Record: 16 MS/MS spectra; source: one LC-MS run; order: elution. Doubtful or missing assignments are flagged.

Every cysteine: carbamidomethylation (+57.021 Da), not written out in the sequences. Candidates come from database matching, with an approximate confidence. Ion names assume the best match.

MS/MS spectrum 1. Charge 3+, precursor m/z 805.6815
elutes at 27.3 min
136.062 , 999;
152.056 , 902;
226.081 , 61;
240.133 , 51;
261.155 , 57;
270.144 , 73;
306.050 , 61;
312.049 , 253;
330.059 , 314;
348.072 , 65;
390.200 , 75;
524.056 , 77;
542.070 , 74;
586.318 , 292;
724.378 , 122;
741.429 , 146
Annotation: 261.155: y2 +NK, 390.200: y3 +E, 586.318: y5 +PV, 270.144: b3-H3PO4
Best candidate: S[+79.9663]TVTGERQSGDGQESTEPVENK - less likely, 20%; alternatively STVTGERQSGDGQES[+79.9663]TEPVENK - less likely, 10%; alternatively STVTGERQS[+79.9663]GDGQESTEPVENK - less likely, 10%; alternatively ST[+79.9663]VTGERQSGDGQESTEPVENK - less likely, 10%
Precursor neutral mass: 2414.023 Da

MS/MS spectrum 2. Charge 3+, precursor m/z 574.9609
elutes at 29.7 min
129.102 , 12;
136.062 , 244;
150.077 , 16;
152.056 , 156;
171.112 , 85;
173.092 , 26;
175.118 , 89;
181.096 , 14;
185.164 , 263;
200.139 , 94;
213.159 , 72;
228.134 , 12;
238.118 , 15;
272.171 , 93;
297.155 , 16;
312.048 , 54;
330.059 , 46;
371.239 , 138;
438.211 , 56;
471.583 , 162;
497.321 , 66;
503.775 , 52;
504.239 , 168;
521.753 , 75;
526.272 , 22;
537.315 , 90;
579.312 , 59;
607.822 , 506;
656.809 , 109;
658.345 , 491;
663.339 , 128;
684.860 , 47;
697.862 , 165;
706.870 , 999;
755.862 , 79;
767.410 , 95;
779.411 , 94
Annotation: 175.118: y1 +R, 371.239: y3 +PV, 656.809: y11^2, 755.862: y13^2 +PT, 504.239: y13^3, 213.159: b2 +LV, 537.315: y5-H3PO4, 579.312: y10-H3PO4^2, 607.822: y11-H3PO4^2, 658.345: y12-H3PO4^2, 706.870: y13-H3PO4^2, 185.164: a2
Best candidate: LVPTGPTHREPS[+79.9663]PVR - almost certain, 98%
Monoisotopic mass: 1721.8614 Da | Cleavages seen: 4 of 14 | Precursor neutral mass: 1721.861 Da

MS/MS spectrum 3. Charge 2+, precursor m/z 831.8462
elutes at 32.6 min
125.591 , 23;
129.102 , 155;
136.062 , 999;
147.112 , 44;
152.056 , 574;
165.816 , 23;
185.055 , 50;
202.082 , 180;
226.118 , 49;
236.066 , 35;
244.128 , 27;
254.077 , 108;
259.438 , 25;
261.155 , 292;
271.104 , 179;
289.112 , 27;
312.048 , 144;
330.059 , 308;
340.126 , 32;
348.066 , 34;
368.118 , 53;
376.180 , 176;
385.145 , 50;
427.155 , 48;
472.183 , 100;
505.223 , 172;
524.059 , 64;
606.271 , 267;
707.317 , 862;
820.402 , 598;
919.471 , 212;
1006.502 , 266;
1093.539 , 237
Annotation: 147.112: y1 +K, 261.155: y2 +N, 376.180: y3 +D, 505.223: y4 +E, 606.271: y5 +T, 707.317: y6 +T, 820.402: y7 +I, 919.471: y8 +V, 1006.502: y9 +S, 1093.539: y10 +S, 202.082: b2 +SN, 289.112: b3 +S, 129.102: y1-H2O, 244.128: y2-NH3, 185.055: b2-NH3, 271.104: b3-H2O, 385.145: b4-H2O
Best candidate: SNSNS[+79.9663]SSVITTEDNK - more likely than not, 65%; alternatively SNS[+79.9663]NSSSVITTEDNK - less likely, 30%
Precursor neutral mass: 1661.678 Da

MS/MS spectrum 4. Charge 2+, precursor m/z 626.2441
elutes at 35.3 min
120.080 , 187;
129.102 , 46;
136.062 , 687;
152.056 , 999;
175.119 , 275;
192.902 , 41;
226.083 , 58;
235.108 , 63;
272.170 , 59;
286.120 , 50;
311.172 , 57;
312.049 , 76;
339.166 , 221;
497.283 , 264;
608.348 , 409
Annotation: 175.119: y1 +R, 272.170: y2 +P, 497.283: y4 +PQ, 235.108: b2 +FS, 120.080: immonium F
Best candidate: FSS[+79.9663]VSS[+79.9663]PQPR - about even, 40%; alternatively FSSVS[+79.9663]S[+79.9663]PQPR - less likely, 30%; alternatively FSS[+79.9663]VS[+79.9663]SPQPR - less likely, 10%
Precursor neutral mass: 1250.474 Da

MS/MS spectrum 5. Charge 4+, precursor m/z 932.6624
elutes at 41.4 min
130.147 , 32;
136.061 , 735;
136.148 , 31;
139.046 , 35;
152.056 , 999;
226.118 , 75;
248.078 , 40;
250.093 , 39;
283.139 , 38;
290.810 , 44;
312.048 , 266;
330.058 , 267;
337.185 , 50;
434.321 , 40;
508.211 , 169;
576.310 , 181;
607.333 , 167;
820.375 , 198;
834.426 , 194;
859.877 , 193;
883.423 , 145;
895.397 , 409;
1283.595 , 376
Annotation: 576.310: y5, 820.375: y7 +ED, 859.877: y17^2, 895.397: y18^2 +A, 283.139: b3 +GPQ, 508.211: internal PSDHA
Best candidate: GPQCLPSDHAPLS[+79.9663]PQSSVASSGSGGSEHLEDQTTAR - less likely, 35%; alternatively GPQCLPS[+79.9663]DHAPLSPQSSVASSGSGGSEHLEDQTTAR - less likely, 10%; alternatively GPQCLPSDHAPLSPQS[+79.9663]SVASSGSGGSEHLEDQTTAR - less likely, 10%; alternatively GPQCLPSDHAPLSPQSS[+79.9663]VASSGSGGSEHLEDQTTAR - less likely, 5%
Precursor neutral mass: 3726.620 Da

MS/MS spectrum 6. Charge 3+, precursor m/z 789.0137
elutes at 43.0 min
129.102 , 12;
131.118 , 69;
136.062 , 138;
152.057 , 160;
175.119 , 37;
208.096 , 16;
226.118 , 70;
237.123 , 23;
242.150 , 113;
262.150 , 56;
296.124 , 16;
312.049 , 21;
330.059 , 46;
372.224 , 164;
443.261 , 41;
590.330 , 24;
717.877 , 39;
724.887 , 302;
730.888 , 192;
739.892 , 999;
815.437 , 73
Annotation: 372.224: y3 +PQK, 443.261: y4 +A, 590.330: y5 +F, 815.437: y7 +PQ, 242.150: b2 +LQ, 129.102: y1-H2O
Best candidate: LQTATMETSRS[+79.9663]PS[+79.9663]PQFAPQK - less likely, 35%; alternatively LQTATMETS[+79.9663]RS[+79.9663]PSPQFAPQK - less likely, 5%; alternatively LQTATMETS[+79.9663]RSPS[+79.9663]PQFAPQK - less likely, 5%; alternatively LQT[+79.9663]ATMETSRS[+79.9663]PSPQFAPQK - less likely, 5%
Precursor neutral mass: 2364.019 Da

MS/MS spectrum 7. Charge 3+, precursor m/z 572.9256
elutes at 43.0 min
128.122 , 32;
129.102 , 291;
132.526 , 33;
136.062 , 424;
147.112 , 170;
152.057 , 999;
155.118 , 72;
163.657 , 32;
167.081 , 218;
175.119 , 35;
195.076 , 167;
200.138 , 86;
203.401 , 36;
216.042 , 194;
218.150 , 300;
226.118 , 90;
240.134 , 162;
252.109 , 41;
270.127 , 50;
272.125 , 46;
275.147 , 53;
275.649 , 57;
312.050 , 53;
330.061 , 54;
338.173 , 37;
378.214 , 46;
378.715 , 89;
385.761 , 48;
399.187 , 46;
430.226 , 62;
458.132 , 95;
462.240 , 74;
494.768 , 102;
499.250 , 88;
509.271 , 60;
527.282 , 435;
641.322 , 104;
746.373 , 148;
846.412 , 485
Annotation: 147.112: y1 +K, 218.150: y2 +A, 430.226: y4 +PD, 527.282: y5 +P, 641.322: y6 +N, 494.768: y9^2 +PLH, 272.125: b3 +DGV, 129.102: y1-H2O, 200.138: y2-H2O, 509.271: y5-H2O, 458.132: internal VY[+79.9663]D, 216.042: immonium Y(ph)
Best candidate: DGVY[+79.9663]DVPLHNPPDAK - almost certain, 99%
Monoisotopic mass: 1715.7556 Da | Cleavages seen: 7 of 14 | Precursor neutral mass: 1715.755 Da

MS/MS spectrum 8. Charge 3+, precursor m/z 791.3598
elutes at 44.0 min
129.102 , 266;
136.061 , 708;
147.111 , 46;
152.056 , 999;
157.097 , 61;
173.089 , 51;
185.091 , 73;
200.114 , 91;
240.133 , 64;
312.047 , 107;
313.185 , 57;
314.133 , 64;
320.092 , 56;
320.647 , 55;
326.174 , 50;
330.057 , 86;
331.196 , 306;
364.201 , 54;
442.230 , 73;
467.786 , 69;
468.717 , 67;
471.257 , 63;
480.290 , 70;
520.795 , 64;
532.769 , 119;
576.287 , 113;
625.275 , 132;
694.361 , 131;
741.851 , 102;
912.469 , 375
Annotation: 147.111: y1 +K, 331.196: y3 +PS, 185.091: b2 +SP, 314.133: b3 +E, 442.230: b4 +K, 912.469: b8, 129.102: y1-H2O, 313.185: y3-H2O, 468.717: y9-H2O^2, 625.275: y12-H3PO4^2, 157.097: a2
Best candidate: SPEKIEEVLS[+79.9663]PEGSPSKS[+79.9663]PSK - less likely, 35%; alternatively SPEKIEEVLSPEGS[+79.9663]PSKS[+79.9663]PSK - less likely, 25%; alternatively SPEKIEEVLS[+79.9663]PEGS[+79.9663]PSKSPSK - less likely, 10%; alternatively SPEKIEEVLSPEGSPS[+79.9663]KS[+79.9663]PSK - less likely, 5%
Precursor neutral mass: 2371.058 Da

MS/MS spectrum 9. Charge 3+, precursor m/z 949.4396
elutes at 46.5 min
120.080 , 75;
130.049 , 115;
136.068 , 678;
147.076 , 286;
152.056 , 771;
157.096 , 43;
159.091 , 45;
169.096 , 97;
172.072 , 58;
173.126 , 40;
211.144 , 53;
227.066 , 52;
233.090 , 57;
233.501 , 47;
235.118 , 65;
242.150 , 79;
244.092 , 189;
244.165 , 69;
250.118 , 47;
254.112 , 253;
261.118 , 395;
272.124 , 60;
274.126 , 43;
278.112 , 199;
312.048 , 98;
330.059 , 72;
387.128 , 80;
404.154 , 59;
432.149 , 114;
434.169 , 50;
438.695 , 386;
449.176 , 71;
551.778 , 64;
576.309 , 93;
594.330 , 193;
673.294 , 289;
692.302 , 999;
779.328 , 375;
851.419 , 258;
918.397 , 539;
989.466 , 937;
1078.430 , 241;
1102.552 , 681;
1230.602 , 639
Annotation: 244.165: y2 +PK, 692.302: y6, 918.397: y8 +PE, 1078.430: y9 +C, 673.294: y12^2 +PAV, 235.118: b2 +HP, 779.328: b8, 438.695: b9^2 +P, 989.466: b10 +L, 1102.552: b11 +I, 551.778: b11^2, 1230.602: b12 +Q, 157.096: y3-H3PO4^2, 594.330: y6-H3PO4, 169.096: internal PA, 211.144: internal PL, 242.150: internal IQ, 254.112: internal PSS-H2O, 272.124: internal PSS
Best candidate: HPTPGSSDPLIQPSSPAVCPEPPSS[+79.9663]PK - more likely than not, 75%; alternatively HPTPGSSDPLIQPSSPAVCPEPPS[+79.9663]SPK - less likely, 15%
Precursor neutral mass: 2845.297 Da

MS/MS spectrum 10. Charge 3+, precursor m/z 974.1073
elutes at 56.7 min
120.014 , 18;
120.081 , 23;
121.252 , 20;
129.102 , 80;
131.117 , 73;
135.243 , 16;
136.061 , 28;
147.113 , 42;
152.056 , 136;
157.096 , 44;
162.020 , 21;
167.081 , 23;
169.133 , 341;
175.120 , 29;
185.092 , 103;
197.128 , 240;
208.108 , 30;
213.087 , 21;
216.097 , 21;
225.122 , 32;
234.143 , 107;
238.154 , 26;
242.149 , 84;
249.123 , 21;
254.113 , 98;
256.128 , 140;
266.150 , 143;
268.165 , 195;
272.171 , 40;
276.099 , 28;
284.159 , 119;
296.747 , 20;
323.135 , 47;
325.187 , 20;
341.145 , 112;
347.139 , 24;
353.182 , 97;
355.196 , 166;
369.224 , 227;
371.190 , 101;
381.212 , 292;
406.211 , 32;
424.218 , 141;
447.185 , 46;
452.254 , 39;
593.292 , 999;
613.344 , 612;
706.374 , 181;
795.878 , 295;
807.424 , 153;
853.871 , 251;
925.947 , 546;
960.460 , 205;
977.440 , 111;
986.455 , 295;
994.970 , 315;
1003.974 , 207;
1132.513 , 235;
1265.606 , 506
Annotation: 147.113: y1 +K, 234.143: y2 +S, 381.212: y3 +F, 593.292: y5 +PD, 706.374: y6 +L, 807.424: y7 +T, 1265.606: y11, 925.947: y18^2, 371.190: b4, 129.102: y1-H2O, 960.460: y19-H3PO4^2, 1003.974: y20-H3PO4^2, 256.128: b3-H2O, 353.182: b4-H2O, 452.254: b5-H2O, 157.096: internal SP-CO, 167.081: internal SP-H2O, 169.133: internal PV-CO, 185.092: internal SP, 197.128: internal PV, 213.087: internal PD, 216.097: internal ASG, 266.150: internal SPV-H2O, 268.165: internal PVA, 276.099: internal SGM, 284.159: internal SPV, 347.139: internal ASGM, 355.196: internal SPVA, 447.185: internal PDFS, 120.081: immonium F
Best candidate: VSSPVASGMSS[+79.9663]PSGGSTVSFSHTLPDFSK - highly likely, 85%
Monoisotopic mass: 2919.2998 Da | Cleavages seen: 9 of 28 | Precursor neutral mass: 2919.300 Da

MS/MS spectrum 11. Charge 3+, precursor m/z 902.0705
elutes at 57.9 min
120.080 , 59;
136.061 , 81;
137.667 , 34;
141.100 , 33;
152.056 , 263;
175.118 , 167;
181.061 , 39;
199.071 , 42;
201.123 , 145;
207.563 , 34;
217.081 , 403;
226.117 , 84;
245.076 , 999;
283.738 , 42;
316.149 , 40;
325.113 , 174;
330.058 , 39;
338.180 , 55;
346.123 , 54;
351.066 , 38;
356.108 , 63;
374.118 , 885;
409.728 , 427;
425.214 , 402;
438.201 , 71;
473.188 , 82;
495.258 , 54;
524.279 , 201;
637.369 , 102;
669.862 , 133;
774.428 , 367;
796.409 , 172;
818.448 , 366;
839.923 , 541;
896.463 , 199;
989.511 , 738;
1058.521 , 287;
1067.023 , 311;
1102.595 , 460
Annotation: 175.118: y1 +R, 338.180: y2 +Y, 425.214: y3 +S, 524.279: y4 +V, 637.369: y5 +L, 774.428: y6 +H, 989.511: y8 +SQ, 495.258: y8^2, 1102.595: y9 +I, 796.409: y14^2, 839.923: y15^2 +S, 896.463: y16^2 +I, 245.076: b2 +DE, 374.118: b3 +E, 473.188: b4 +V, 356.108: b3-H2O, 217.081: a2, 346.123: a3, 201.123: internal IS, 316.149: internal EVS
Best candidate: DEEVSS[+79.9663]ADISSSSEVISQHLVSYR - about even, 55%; alternatively DEEVS[+79.9663]SADISSSSEVISQHLVSYR - about even, 45%
Precursor neutral mass: 2703.190 Da

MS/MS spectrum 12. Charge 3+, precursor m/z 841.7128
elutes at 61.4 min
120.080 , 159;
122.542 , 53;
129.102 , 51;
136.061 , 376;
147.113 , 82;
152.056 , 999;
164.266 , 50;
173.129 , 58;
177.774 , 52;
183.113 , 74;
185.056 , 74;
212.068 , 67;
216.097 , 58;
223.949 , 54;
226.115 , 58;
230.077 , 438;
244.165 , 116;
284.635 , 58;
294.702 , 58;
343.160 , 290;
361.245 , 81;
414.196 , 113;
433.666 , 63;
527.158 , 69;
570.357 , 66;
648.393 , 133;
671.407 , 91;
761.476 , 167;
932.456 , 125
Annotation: 147.113: y1 +K, 932.456: y7, 230.077: b2 +DN, 343.160: b3 +L, 414.196: b4 +A, 129.102: y1-H2O, 570.357: y5-H3PO4, 671.407: y6-H3PO4, 212.068: b2-H2O, 120.080: immonium F
Best candidate: DNLAQQSFNMEQANYTIQS[+79.9663]LK - highly likely, 85%; alternatively DNLAQQSFNMEQANYT[+79.9663]IQSLK - less likely, 5%
Monoisotopic mass: 2522.1149 Da | Cleavages seen: 5 of 20 | Precursor neutral mass: 2522.117 Da

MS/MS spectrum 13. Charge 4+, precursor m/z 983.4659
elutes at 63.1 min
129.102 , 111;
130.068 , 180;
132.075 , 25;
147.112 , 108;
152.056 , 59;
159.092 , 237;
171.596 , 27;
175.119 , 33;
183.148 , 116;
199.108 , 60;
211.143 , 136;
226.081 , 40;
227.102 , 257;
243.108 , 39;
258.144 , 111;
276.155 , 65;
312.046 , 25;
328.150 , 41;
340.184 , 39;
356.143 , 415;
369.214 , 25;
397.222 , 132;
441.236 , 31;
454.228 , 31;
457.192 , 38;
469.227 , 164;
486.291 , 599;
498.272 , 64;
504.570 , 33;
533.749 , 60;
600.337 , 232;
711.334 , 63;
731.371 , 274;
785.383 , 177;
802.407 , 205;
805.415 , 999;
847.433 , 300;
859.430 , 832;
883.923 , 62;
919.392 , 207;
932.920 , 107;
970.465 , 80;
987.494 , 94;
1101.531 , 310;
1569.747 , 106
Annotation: 147.112: y1 +K, 276.155: y2 +E, 486.291: y4 +PL, 600.337: y5 +N, 731.371: y6 +M, 802.407: y7 +A, 859.430: y8 +G, 987.494: y9 +Q, 1101.531: y10 +N, 1569.747: y14, 785.383: y14^2, 932.920: b17^2, 129.102: y1-H2O, 258.144: y2-H2O, 130.068: y2-NH3^2, 970.465: y9-NH3, 883.923: b17-H3PO4^2, 183.148: internal PL-CO, 199.108: internal TP, 211.143: internal PL, 227.102: internal PE, 243.108: internal NQ, 328.150: internal PET, 340.184: internal PLE, 356.143: internal PEE, 397.222: internal PLW, 454.228: internal NPLE, 457.192: internal TPEE, 469.227: internal PEEI, 498.272: internal PLWT, 711.334: internal PEEINQ, 159.092: immonium W
Best candidate: SAGQENLETLKS[+79.9663]PETQAPLWTPEEINQGAMNPLEK - more likely than not, 65%; alternatively SAGQENLETLKSPET[+79.9663]QAPLWTPEEINQGAMNPLEK - less likely, 10%; alternatively SAGQENLET[+79.9663]LKSPETQAPLWTPEEINQGAMNPLEK - less likely, 10%; alternatively S[+79.9663]AGQENLETLKSPETQAPLWTPEEINQGAMNPLEK - less likely, 5%
Precursor neutral mass: 3929.834 Da

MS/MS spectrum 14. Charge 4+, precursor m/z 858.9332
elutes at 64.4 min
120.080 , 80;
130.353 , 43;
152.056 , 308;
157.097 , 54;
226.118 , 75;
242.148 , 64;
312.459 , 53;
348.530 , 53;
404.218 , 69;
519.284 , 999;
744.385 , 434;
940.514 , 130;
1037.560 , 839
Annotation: 404.218: y3 +QEK, 744.385: y7, 940.514: y9 +PV, 1037.560: y10 +P, 519.284: y10^2, 226.118: internal PQ, 242.148: internal QL, 120.080: immonium F
Best candidate: S[+79.9663]PQESALLFIPVHSPSTEGPQLPPVPAATQEK - less likely, 25%; alternatively SPQESALLFIPVHS[+79.9663]PSTEGPQLPPVPAATQEK - less likely, 20%; alternatively SPQES[+79.9663]ALLFIPVHSPSTEGPQLPPVPAATQEK - less likely, 10%
Precursor neutral mass: 3431.704 Da

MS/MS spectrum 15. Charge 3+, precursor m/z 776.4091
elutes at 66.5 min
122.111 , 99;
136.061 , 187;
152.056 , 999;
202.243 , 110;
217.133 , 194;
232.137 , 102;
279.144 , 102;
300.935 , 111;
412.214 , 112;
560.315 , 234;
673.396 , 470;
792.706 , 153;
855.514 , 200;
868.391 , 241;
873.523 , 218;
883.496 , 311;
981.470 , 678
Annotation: 232.137: y2 +GR, 560.315: y5 +TQV, 673.396: y6 +L, 873.523: y8 +SI, 868.391: b8, 981.470: b9 +L, 855.514: y8-H2O, 883.496: b9-H3PO4
Best candidate: RSS[+79.9663]LTTAALPFTQSILTQVGR - less likely, 30%; alternatively RS[+79.9663]SLTTAALPFTQSILTQVGR - less likely, 25%; alternatively RSSLT[+79.9663]TAALPFTQSILTQVGR - less likely, 20%; alternatively RSSLTT[+79.9663]AALPFTQSILTQVGR - less likely, 15%
Precursor neutral mass: 2326.205 Da

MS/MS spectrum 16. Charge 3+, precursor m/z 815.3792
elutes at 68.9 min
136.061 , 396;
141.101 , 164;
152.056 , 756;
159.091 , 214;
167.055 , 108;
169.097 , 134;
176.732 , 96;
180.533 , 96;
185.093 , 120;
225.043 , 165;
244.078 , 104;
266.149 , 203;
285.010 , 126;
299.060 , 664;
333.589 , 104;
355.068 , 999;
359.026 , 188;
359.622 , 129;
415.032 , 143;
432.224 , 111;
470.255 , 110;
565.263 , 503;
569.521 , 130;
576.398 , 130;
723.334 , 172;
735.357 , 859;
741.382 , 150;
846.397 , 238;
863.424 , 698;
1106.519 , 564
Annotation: 565.263: y5, 735.357: y7 +GL, 863.424: y8 +Q, 1106.519: y10 +GW, 846.397: y8-NH3, 723.334: y14-H2O^2, 169.097: b2-H3PO4, 266.149: b3-H3PO4, 741.382: b8-H3PO4, 185.093: internal PS, 159.091: immonium W
Best candidate: S[+79.9663]VPSVFAAAAAGTQGWQGLSSSER - more likely than not, 70%; alternatively SVPS[+79.9663]VFAAAAAGTQGWQGLSSSER - less likely, 10%; alternatively SVPSVFAAAAAGT[+79.9663]QGWQGLSSSER - less likely, 10%
Precursor neutral mass: 2443.116 Da

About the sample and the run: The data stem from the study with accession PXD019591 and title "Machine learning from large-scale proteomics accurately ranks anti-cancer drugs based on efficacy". Sampled organism(s): Homo sapiens. The sample: material: cancer cell line. The digest was prepared with trypsin. Analysis was carried out on Q Exactive Plus.